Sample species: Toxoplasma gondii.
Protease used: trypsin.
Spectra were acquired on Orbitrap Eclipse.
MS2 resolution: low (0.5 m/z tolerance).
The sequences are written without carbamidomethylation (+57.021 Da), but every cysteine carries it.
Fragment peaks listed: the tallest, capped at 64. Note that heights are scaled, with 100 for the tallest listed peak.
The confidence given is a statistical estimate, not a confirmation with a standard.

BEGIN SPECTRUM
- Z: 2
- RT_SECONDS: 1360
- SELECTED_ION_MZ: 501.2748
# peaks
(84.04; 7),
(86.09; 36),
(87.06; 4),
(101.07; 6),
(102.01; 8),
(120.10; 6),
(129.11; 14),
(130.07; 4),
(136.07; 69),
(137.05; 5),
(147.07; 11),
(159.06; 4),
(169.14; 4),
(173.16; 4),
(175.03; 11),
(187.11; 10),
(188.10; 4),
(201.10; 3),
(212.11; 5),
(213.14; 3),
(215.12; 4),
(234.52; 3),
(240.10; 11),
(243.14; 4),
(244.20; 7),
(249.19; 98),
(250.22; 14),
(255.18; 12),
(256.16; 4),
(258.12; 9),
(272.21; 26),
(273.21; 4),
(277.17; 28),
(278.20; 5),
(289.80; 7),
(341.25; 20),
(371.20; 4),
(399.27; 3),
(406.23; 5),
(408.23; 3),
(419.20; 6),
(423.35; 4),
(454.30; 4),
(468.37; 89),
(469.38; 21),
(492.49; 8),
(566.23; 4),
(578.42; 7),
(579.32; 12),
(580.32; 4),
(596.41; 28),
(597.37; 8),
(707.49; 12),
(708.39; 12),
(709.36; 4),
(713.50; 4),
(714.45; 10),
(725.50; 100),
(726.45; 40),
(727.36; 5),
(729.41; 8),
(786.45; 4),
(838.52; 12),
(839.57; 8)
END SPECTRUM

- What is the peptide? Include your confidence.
  YIEQPVPR - almost certain

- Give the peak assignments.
  175.03 is y1, 272.21 is y2, 371.20 is y3, 468.37 is y4, 596.41 is y5, 725.50 is y6, 838.52 is y7, 277.17 is b2, 406.23 is b3, 255.18 is y2-NH3, 578.42 is y5-H2O, 579.32 is y5-NH3, 707.49 is y6-H2O, 708.39 is y6-NH3, 249.19 is a2, 86.09 is imm. L/I, 469.38 is y4 isotope, 580.32 is y5-NH3 isotope, 597.37 is y5 isotope, 709.36 is y6-NH3 isotope, 726.45 is y6 isotope, 839.57 is y7 isotope

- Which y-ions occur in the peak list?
  y1, y2, y3, y4, y5, y6 and y7.

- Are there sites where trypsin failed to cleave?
  No site was missed.

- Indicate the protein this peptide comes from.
  Alveolin domain containing intermediate filament IMC9 (TGRH88_045790, A0A7J6JZN4), residues 540 to 547.